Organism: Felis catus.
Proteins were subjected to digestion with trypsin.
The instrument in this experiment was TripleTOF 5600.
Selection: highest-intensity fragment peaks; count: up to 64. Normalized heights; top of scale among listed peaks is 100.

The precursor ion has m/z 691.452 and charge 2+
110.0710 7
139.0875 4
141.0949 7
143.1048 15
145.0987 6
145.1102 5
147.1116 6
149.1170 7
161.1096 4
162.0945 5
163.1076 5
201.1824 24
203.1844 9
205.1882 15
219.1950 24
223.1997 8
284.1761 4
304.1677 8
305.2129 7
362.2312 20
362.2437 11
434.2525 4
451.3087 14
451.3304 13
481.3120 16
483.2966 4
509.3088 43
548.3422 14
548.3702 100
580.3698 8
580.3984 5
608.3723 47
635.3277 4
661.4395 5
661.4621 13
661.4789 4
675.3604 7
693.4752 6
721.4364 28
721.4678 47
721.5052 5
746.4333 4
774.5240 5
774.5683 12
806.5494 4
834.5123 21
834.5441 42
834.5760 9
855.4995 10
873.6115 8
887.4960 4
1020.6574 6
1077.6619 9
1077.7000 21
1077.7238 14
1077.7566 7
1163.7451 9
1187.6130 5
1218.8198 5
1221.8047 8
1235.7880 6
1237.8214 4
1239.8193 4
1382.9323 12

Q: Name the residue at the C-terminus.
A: K (lysine).

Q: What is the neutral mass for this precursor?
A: Evaluating 2 × (m/z − 1.00728) gives 1380.889 Da.

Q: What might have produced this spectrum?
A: [iTRAQ8plex]-GFVLLPK[iTRAQ8plex]
How sure: 95%
Runners-up: none in contention

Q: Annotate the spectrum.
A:
  548.3702 y(2)
  721.4678 b(4)
  608.3723 b(3)
  509.3088 b(2)
  834.5441 b(5)
  362.2312 b(1)
  481.3120 a(2)
  661.4621 y(3)
  580.3698 a(3)
  873.6115 y(5)
  305.2129 intact tag
  1020.6574 y(6)
  774.5240 y(4)
  806.5494 a(5)